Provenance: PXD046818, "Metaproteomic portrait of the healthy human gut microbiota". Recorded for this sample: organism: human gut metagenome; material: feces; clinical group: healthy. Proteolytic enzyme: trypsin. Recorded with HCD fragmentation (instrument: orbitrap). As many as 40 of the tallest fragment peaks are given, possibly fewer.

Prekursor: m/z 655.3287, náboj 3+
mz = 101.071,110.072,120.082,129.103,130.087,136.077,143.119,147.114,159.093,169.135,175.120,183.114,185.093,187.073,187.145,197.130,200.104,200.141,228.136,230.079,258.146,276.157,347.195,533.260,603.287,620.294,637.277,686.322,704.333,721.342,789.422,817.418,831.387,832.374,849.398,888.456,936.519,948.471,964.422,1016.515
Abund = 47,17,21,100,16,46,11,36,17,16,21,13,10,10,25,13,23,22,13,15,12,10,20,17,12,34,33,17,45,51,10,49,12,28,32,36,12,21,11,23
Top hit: KLMDDTIAQVQTSGEAEK, 99%
Modified residues: none; Monoisotopic mass: 1962.9568 Da; Mass error: +3.8 ppm; Backbone bonds with an ion: 12 of 17; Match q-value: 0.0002; Residues whose order the peaks leave open: K1-D5, G14-E15
Labelled peaks: 101.07 is Q immonium; 129.10 is y1-H2O; 130.09 is y1-NH3; 147.11 is y1; 187.07 is internal GE; 200.10 is internal AQ; 200.14 is internal QV-CO; 228.14 is internal QV; 258.15 is y2-H2O; 276.16 is y2; 347.20 is y3; 533.26 is y5; 603.29 is b5; 620.29 is y6; 686.32 is b6-H2O; 704.33 is b6; 721.34 is y7; 789.42 is a7; 817.42 is b7; 831.39 is y8-H2O; 832.37 is y8-NH3; 849.40 is y8; 888.46 is b8; 948.47 is y9; 1016.52 is b9